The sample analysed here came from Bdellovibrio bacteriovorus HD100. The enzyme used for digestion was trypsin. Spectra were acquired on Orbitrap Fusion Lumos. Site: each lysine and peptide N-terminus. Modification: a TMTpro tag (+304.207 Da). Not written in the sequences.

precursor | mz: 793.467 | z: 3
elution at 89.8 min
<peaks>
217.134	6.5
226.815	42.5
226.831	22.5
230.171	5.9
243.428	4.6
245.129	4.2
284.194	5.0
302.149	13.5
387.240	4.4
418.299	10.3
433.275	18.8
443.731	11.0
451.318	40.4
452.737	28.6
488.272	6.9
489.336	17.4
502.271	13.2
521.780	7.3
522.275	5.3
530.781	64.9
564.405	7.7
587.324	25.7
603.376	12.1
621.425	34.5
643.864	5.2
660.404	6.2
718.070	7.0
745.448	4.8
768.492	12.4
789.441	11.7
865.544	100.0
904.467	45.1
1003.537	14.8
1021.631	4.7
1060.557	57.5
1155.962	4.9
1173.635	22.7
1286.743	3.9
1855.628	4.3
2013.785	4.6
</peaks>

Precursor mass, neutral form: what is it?
The value is 2377.379 Da, the product of (m/z − 1.00728) and 3.

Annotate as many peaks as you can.
865.544 [y(5)], 1060.557 [b(8)], 904.467 [b(6)], 451.318 [y(1)], 621.425 [y(3)], 1173.635 [b(9)], 433.275 [y(5)^2], 489.336 [b(2)], 1003.537 [b(7)], 302.149 [internal-PFG], 768.492 [y(4)], 603.376 [b(3)], 789.441 [b(5)], 418.299 [b(1)], 564.405 [y(2)], 217.134 [internal-PF-28], 660.404 [b(4)], 284.194 [internal-GLL], 1021.631 [y(7)], 245.129 [internal-PF]

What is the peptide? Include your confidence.
IANGEDVGLLAGVPFGIK [99%]

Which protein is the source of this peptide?
Glutamyl-tRNA(Gln) amidotransferase subunit A (gatA, Q6MRL7), residues 61 to 78.

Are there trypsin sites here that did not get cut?
The peptide contains none.